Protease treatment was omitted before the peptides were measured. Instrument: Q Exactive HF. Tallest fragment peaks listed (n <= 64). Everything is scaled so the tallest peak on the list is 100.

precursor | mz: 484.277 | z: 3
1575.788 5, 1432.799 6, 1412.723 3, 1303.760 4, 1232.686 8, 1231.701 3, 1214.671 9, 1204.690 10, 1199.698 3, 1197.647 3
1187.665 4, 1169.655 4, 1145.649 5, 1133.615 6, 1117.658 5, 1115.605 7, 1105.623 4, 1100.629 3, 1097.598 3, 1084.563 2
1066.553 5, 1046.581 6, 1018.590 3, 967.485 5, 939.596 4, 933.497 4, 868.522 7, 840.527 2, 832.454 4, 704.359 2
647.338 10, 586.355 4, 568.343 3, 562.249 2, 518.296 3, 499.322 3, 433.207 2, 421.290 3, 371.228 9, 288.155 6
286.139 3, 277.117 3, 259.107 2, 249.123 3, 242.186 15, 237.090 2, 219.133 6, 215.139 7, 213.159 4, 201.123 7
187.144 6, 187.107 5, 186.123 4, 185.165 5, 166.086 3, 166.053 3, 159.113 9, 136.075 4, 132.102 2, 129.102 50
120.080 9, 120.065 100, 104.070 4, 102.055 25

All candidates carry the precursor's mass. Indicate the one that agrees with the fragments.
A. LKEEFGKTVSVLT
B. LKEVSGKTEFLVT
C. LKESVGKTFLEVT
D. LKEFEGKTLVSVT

Answer: D
Matched b and y ions by option: 7 for A, 5 for B, 5 for C and 12 for D.

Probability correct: 99%
Peak annotations: [(120.065, "y1"), (219.133, "y2"), (242.186, "b2"), (371.228, "b3"), (518.296, "b4"), (647.338, "b5"), (704.359, "b6"), (832.454, "b7"), (933.497, "b8"), (1046.581, "b9"), (1145.649, "b10"), (1232.686, "b11"), (102.055, "y1-H2O"), (201.123, "y2-H2O"), (288.155, "y3-H2O"), (1214.671, "b11-H2O"), (1018.590, "a9"), (1117.658, "a10"), (1204.690, "a11"), (159.113, "VS-CO internal"), (185.165, "LV-CO internal"), (186.123, "GK internal"), (187.107, "VS internal"), (187.144, "TL-CO internal"), (213.159, "LV internal"), (215.139, "TL internal"), (249.123, "EF-CO internal"), (259.107, "EF-H2O internal"), (277.117, "EF internal"), (120.080, "immonium F")]